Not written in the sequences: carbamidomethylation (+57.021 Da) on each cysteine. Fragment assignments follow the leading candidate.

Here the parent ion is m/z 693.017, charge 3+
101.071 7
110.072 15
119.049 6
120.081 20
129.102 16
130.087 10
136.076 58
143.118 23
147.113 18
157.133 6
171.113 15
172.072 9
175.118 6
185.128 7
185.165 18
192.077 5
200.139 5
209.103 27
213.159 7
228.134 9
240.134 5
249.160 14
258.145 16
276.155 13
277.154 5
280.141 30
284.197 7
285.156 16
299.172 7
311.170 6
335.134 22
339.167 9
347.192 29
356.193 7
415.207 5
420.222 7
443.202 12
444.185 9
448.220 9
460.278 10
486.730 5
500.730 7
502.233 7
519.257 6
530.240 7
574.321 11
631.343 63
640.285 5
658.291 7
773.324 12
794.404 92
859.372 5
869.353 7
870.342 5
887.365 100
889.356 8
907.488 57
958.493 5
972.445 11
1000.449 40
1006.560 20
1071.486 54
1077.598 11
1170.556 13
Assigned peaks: 147.113 is y1 +K | 276.155 is y2 +E | 347.192 is y3 +A | 460.278 is y4 +L | 574.321 is y5 +N | 631.343 is y6 +G | 794.404 is y7 +Y | 907.488 is y8 +L | 1006.560 is y9 +V | 1077.598 is y10 +A | 209.103 is b2 +AH | 280.141 is b3 +A | 443.202 is b4 +Y | 530.240 is b5 +S | 658.291 is b6 +Q | 773.324 is b7 +D | 887.365 is b9 +GG | 444.185 is b9++ | 1000.449 is b10 +L | 500.730 is b10++ | 1071.486 is b11 +A | 1170.556 is b12 +V | 129.102 is y1-H2O | 130.087 is y1-NH3 | 258.145 is y2-H2O | 640.285 is b6-H2O | 869.353 is b9-H2O | 870.342 is b9-NH3 | 415.207 is a4 | 859.372 is a9 | 143.118 is internal-GL-CO | 157.133 is internal-LA-CO | 171.113 is internal-GL | 172.072 is internal-GN | 185.128 is internal-LA | 185.165 is internal-VL-CO | 200.139 is internal-NL-CO | 213.159 is internal-VL | 228.134 is internal-NL | 249.160 is internal-LY-CO | 277.154 is internal-LY | 284.197 is internal-LAV | 285.156 is internal-GNL | 299.172 is internal-NLA | 335.134 is internal-YGN | 356.193 is internal-GNLA | 448.220 is internal-LYGN | 101.071 is imm(Q) | 110.072 is imm(H) | 136.076 is imm(Y)
Best candidate: AHAYSQDGGLAVLYGNLAEK
Probability correct: 99%
Mods: none
Chemical formula: C92H141N25O30
Calculated mass: 2076.0276 Da
Share of listed intensity explained: 90%
Bonds covered: 17 of 19
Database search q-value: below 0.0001
Species: Bordetella bronchiseptica
Neutral mass: 2076.029 Da
Residues whose order the peaks leave open: A1-H2

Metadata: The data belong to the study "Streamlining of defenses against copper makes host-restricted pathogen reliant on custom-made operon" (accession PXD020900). Source organism: Bordetella bronchiseptica. Sample conditions: material: cells; medium: Stainer-Scholte medium. Peptides were generated by digestion with trypsin. The mass spectrometer was Q Exactive.